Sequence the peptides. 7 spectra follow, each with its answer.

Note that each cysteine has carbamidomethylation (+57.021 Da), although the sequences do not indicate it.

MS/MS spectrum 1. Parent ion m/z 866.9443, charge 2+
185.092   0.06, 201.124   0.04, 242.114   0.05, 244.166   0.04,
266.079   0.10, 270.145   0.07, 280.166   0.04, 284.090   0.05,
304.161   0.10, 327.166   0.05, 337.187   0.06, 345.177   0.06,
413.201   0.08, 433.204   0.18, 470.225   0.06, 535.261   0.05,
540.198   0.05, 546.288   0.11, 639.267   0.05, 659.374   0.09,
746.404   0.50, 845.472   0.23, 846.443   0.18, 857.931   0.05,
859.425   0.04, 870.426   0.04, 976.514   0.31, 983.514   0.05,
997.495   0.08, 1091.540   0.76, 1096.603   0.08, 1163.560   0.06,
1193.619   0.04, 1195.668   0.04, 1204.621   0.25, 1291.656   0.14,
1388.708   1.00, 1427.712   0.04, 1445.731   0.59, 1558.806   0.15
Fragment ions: y2 = 304.16, y3 = 433.20, y4 = 546.29, y5 = 659.37, y6 = 746.40, y7 = 845.47, y8 = 976.51, y9 = 1091.54, y10 = 1204.62, y11 = 1291.66, y12 = 1388.71, y13 = 1445.73, y14 = 1558.81, b4 = 345.18, y13-H2O = 1427.71, b3-H2O = 270.15, b4-H2O = 327.17, precursor-H2O 2+ = 857.93, int PS = 185.09, int SL = 201.12, int GPS = 242.11, int PSLD = 413.20
Candidates, best first:
- SSLGPSLDMVSLIEER | near certain
Modifications: none; Monoisotopic mass: 1731.8713 Da; Bond coverage: 13 of 15; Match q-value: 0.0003; From protein: Rubisco LSMT substrate-binding domain-containing protein (NEMVEDRAFT_v1g246352, A7SND2); Position in protein: 89-104; Observed mass: 1731.874 Da

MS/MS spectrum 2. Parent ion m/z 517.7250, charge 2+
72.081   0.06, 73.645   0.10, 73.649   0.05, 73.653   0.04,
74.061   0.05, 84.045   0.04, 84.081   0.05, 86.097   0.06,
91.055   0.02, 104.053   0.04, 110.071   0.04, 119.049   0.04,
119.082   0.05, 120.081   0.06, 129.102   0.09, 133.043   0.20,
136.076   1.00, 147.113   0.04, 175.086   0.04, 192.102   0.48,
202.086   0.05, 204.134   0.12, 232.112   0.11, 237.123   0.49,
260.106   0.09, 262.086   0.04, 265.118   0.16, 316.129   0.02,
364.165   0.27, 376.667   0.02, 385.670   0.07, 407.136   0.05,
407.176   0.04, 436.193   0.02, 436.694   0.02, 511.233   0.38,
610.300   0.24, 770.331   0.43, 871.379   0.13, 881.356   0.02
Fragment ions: y1 = 147.11, y2 = 204.13, y3 = 364.17, y4 = 511.23, y5 = 610.30, y6 = 770.33, y6 2+ = 385.67, y7 = 871.38, y7 2+ = 436.19, b2 = 265.12, y1-H2O = 129.10, b3-H2O = 407.14, a2 = 237.12, int CV-CO = 232.11, int CV = 260.11, int TC = 262.09, int CVF = 407.18, imm V = 72.08, imm T = 74.06, imm K-NH3 = 84.08, imm F = 120.08, imm C(cam) = 133.04, imm Y = 136.08, y7 2+ M+1 = 436.69
Candidates, best first:
- YTCVFCGK | near certain
Modifications: only the fixed ones; Monoisotopic mass: 1033.4361 Da; Bond coverage: 7 of 7; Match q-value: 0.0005; From protein: 60S ribosomal protein L37a (NEMVEDRAFT_v1g226223, A7RI41); Position in protein: 37-44; Observed mass: 1033.435 Da

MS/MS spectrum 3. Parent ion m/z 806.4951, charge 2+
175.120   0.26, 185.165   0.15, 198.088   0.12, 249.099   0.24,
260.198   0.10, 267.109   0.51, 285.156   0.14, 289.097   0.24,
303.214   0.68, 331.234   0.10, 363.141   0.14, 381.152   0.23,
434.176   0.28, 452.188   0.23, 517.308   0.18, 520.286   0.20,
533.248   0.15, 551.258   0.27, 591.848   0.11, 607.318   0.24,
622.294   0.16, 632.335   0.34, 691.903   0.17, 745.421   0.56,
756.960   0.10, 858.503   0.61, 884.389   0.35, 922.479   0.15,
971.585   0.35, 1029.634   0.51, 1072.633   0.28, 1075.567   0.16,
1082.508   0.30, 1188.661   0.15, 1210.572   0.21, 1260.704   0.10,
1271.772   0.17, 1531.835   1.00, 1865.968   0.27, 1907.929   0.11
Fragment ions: y2 = 260.20, y3 = 331.23, y9 = 1029.63, y12 = 1271.77, y14 2+ = 756.96, b11 2+ = 591.85, y13-NH3 2+ = 691.90, a2 = 185.17
Candidates, best first:
- VLQGGKPILEFVAIK | very likely
Modifications: none; Monoisotopic mass: 1610.9760 Da; Bond coverage: 6 of 14; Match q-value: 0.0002; From protein: Nudix hydrolase domain-containing protein (NEMVEDRAFT_v1g136849, A7SXK7); Position in protein: 132-146; Observed mass: 1610.976 Da

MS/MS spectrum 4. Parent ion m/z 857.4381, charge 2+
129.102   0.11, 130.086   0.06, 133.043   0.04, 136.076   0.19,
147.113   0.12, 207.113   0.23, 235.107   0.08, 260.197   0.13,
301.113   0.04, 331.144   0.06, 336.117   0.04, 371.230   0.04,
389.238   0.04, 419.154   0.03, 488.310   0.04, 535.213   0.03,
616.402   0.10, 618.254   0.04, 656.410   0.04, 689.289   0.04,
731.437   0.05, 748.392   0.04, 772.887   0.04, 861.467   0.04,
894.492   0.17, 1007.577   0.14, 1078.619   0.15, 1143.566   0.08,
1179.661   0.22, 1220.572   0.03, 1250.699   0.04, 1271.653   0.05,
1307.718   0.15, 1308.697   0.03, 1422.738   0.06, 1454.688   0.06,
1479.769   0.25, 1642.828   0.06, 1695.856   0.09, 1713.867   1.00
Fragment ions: y1 = 147.11, y2 = 260.20, y3 = 389.24, y4 = 488.31, y5 = 616.40, y7 = 894.49, y8 = 1007.58, y9 = 1078.62, y10 = 1179.66, y11 = 1250.70, y12 = 1307.72, y13 = 1422.74, y14 = 1479.77, y15 = 1642.83, b2 = 235.11, b6 = 535.21, b14 = 1454.69, y1-H2O = 129.10, y1-NH3 = 130.09, y3-H2O = 371.23, b7-H2O = 618.25, b8-H2O = 689.29, a2 = 207.11, precursor = 1713.87, int GDGA = 301.11, int YGD = 336.12, imm Y = 136.08
Candidates, best first:
- AYGDGATALYDKVEIK | near certain
Modifications: none; Monoisotopic mass: 1712.8621 Da; Bond coverage: 14 of 15; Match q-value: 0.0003; From protein: ATP synthase subunit gamma (NEMVEDRAFT_v1g239595, A7RNI6); Position in protein: 66-81; Observed mass: 1712.862 Da

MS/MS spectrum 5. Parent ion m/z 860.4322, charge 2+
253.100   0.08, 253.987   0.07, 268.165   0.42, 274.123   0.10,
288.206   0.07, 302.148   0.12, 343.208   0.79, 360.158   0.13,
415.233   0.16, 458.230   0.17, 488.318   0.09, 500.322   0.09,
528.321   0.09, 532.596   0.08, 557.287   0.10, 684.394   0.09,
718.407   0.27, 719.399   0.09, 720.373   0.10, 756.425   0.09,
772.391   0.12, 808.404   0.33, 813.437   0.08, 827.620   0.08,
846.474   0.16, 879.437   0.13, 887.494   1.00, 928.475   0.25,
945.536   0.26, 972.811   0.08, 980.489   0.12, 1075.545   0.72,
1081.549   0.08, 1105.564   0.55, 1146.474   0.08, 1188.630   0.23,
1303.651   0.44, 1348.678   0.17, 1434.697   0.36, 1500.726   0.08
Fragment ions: y3 = 343.21, y4 = 458.23, y6 = 684.39, y7 = 813.44, y8 = 928.48, y9 = 1075.55, y10 = 1188.63, y11 = 1303.65, y12 = 1434.70, b3-H2O = 268.17, int LMD = 360.16
Candidates, best first:
- ATLMDIFDELLDPAR | near certain
Modifications: none; Monoisotopic mass: 1718.8549 Da; Bond coverage: 9 of 14; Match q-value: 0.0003; From protein: Uncharacterized protein (NEMVEDRAFT_v1g242264, A7S1V5); Position in protein: 4813-4827; Observed mass: 1718.850 Da

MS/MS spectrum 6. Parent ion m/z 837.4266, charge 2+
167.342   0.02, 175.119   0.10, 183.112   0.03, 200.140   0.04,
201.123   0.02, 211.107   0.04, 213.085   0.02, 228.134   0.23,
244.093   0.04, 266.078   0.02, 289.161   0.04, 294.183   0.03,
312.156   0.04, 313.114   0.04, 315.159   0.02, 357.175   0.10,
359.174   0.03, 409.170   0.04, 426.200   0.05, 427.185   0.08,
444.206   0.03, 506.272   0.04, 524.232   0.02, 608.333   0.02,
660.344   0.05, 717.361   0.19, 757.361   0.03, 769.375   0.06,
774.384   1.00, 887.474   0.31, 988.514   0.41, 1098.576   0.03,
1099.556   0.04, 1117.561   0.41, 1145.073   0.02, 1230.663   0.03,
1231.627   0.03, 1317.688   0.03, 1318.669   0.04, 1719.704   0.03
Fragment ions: y1 = 175.12, y2 = 289.16, y6 = 660.34, y7 = 717.36, y8 = 774.38, y9 = 887.47, y10 = 988.51, y11 = 1117.56, y12 = 1230.66, y13 = 1317.69, b2 = 228.13, b3 = 357.18, b4 = 444.21, y8-NH3 = 757.36, y11-H2O = 1099.56, b2-NH3 = 211.11, b4-H2O = 426.20, b4-NH3 = 427.19, b7-H2O = 769.38, a2 = 200.14, int SL-H2O = 183.11, int SL = 201.12, int NE = 244.09
Candidates, best first:
- LNESLETIGGSGQVNR | near certain
Modifications: none; Monoisotopic mass: 1672.8380 Da; Bond coverage: 11 of 15; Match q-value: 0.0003; From protein: Glucose-6-phosphate 1-dehydrogenase (NEMVEDRAFT_v1g246951, A7SRK6); Position in protein: 54-69; Observed mass: 1672.839 Da

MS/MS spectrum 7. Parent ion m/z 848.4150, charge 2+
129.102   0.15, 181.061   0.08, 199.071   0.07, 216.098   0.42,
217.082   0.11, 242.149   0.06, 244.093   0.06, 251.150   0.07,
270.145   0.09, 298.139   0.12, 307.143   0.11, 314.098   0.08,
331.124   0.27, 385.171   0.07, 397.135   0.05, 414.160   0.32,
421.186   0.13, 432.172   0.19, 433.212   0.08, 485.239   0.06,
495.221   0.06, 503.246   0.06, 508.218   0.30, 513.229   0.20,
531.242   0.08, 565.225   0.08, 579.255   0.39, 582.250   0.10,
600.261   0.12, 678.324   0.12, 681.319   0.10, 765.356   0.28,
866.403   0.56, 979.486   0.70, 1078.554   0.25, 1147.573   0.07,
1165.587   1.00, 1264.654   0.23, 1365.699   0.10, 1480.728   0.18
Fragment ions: y2 = 307.14, y3 = 421.19, y4 = 508.22, y5 = 579.26, y6 = 678.32, y7 = 765.36, y8 = 866.40, y9 = 979.49, y10 = 1078.55, y11 = 1165.59, y12 = 1264.65, y13 = 1365.70, y14 = 1480.73, b2 = 216.10, b3 = 331.12, b4 = 432.17, b5 = 531.24, y1-H2O = 129.10, y11-H2O = 1147.57, b2-NH3 = 199.07, b3-NH3 = 314.10, b4-H2O = 414.16, b5-H2O = 513.23, b6-H2O = 600.26, a5 = 503.25, int DT = 217.08, int QD = 244.09
Candidates, best first:
- SQDTVSVITSVASNCK | near certain
Modifications: only the fixed ones; Monoisotopic mass: 1694.8145 Da; Bond coverage: 13 of 15; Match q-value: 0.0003; From protein: Aminopeptidase (NEMVEDRAFT_v1g102784, A7S394); Position in protein: 762-777; Observed mass: 1694.815 Da

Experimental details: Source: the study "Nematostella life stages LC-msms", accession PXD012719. Sample from Nematostella vectensis. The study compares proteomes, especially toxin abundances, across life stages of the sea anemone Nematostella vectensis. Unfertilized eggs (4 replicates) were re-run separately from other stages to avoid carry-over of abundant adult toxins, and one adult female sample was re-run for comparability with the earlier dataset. Digestion of the proteins employed trypsin. The peptides were measured on Q Exactive. Processing: isotope clusters collapsed and converted to charge 1; other peaks left as measured.